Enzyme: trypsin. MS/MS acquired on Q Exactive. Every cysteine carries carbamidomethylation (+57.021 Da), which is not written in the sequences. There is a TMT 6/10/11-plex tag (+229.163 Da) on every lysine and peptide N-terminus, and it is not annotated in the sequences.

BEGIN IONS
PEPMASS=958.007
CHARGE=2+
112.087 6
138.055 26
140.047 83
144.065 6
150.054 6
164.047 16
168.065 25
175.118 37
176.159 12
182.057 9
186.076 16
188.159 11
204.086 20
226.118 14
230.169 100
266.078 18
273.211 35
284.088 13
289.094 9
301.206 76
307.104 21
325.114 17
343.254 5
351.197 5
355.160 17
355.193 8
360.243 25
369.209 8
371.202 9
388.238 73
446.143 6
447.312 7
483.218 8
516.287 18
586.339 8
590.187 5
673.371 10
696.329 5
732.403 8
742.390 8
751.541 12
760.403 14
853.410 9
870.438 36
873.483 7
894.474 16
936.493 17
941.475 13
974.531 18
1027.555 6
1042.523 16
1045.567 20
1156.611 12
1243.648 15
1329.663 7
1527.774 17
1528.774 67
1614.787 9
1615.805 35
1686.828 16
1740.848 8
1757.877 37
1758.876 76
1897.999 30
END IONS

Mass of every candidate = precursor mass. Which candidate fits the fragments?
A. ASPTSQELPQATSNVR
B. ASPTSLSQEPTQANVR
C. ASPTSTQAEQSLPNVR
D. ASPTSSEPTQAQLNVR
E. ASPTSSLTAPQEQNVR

Best fit: E
Matched b and y ions stand at 8 for A, 10 for B, 8 for C, 9 for D and 16 for E.

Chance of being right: 0.99
Fragment assignments:
| m/z | ion |
|---|---|
| 175.12 | y1 |
| 516.29 | y4 |
| 870.44 | y7 |
| 941.48 | y8 |
| 1042.52 | y9 |
| 1329.66 | y12 |
| 1614.79 | y15 |
| 301.21 | b1 |
| 388.24 | b2 |
| 586.34 | b4 |
| 673.37 | b5 |
| 760.40 | b6 |
| 873.48 | b7 |
| 974.53 | b8 |
| 1045.57 | b9 |
| 1527.77 | b13 |
| 371.20 | y3-17 |
| 853.41 | y7-17 |
| 742.39 | b6-18 |
| 1027.56 | b9-18 |
| 273.21 | a1 |
| 360.24 | a2 |
| 732.40 | a6 |
| 355.16 | int PQE |
| 483.22 | int PQEQ |
| 696.33 | int PQEQNV |
| 112.09 | immonium R-17 |
| 230.17 | tag ion |